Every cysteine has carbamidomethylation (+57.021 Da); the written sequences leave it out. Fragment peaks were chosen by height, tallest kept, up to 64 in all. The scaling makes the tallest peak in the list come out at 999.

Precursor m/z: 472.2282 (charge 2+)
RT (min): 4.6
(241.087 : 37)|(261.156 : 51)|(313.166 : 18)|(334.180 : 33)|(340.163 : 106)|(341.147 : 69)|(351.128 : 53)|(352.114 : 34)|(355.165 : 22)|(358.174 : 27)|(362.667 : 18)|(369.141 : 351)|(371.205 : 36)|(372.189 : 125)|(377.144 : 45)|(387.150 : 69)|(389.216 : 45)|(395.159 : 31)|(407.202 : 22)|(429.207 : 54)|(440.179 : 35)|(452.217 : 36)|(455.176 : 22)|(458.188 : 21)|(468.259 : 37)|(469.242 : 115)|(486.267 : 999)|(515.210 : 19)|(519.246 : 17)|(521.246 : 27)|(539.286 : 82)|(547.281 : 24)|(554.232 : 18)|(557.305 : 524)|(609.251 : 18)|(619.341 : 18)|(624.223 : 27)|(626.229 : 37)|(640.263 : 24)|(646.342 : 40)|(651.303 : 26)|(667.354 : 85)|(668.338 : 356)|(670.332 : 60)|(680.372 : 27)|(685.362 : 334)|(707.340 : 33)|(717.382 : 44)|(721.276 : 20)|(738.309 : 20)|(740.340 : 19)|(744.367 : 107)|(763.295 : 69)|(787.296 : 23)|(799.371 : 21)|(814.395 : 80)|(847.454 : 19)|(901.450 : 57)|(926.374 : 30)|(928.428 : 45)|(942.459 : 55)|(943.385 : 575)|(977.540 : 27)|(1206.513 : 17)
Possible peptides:
- EEQAPQNK (secure, 99%)
PTMs: none; Molecular formula: C38H62N12O16; Monoisotopic mass: 942.4407 Da; Precursor error: +1.2 ppm; Organism: Mus musculus; Neutral mass: 942.442 Da
Fragment assignments:
(241.087 : 37) [n/a]|(261.156 : 51) [y2]|(313.166 : 18) [n/a]|(334.180 : 33) [n/a]|(340.163 : 106) [internal PQN]|(341.147 : 69) [n/a]|(351.128 : 53) [n/a]|(352.114 : 34) [n/a]|(355.165 : 22) [n/a]|(358.174 : 27) [n/a]|(362.667 : 18) [n/a]|(369.141 : 351) [b3-H2O]|(371.205 : 36) [y3-H2O]|(372.189 : 125) [y3-NH3]|(377.144 : 45) [n/a]|(387.150 : 69) [b3]|(389.216 : 45) [y3]|(395.159 : 31) [n/a]|(407.202 : 22) [n/a]|(429.207 : 54) [n/a]|(440.179 : 35) [b4-H2O]|(452.217 : 36) [n/a]|(455.176 : 22) [n/a]|(458.188 : 21) [b4]|(468.259 : 37) [y4-H2O]|(469.242 : 115) [y4-NH3]|(486.267 : 999) [y4]|(515.210 : 19) [n/a]|(519.246 : 17) [n/a]|(521.246 : 27) [n/a]|(539.286 : 82) [n/a]|(547.281 : 24) [n/a]|(554.232 : 18) [n/a]|(557.305 : 524) [y5]|(609.251 : 18) [n/a]|(619.341 : 18) [n/a]|(624.223 : 27) [n/a]|(626.229 : 37) [n/a]|(640.263 : 24) [n/a]|(646.342 : 40) [n/a]|(651.303 : 26) [n/a]|(667.354 : 85) [n/a]|(668.338 : 356) [y6-NH3]|(670.332 : 60) [n/a]|(680.372 : 27) [n/a]|(685.362 : 334) [y6]|(707.340 : 33) [n/a]|(717.382 : 44) [n/a]|(721.276 : 20) [n/a]|(738.309 : 20) [n/a]|(740.340 : 19) [n/a]|(744.367 : 107) [n/a]|(763.295 : 69) [n/a]|(787.296 : 23) [n/a]|(799.371 : 21) [n/a]|(814.395 : 80) [n/a]|(847.454 : 19) [n/a]|(901.450 : 57) [n/a]|(926.374 : 30) [n/a]|(928.428 : 45) [n/a]|(942.459 : 55) [n/a]|(943.385 : 575) [n/a]|(977.540 : 27) [n/a]|(1206.513 : 17) [n/a]

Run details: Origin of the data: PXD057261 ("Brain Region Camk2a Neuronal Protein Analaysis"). Sample from Mus musculus. Experimental condition: extract: BONCAT-labelled protein enrichment (DBCO beads). Protease: trypsin. Instrument for these spectra: timsTOF Pro.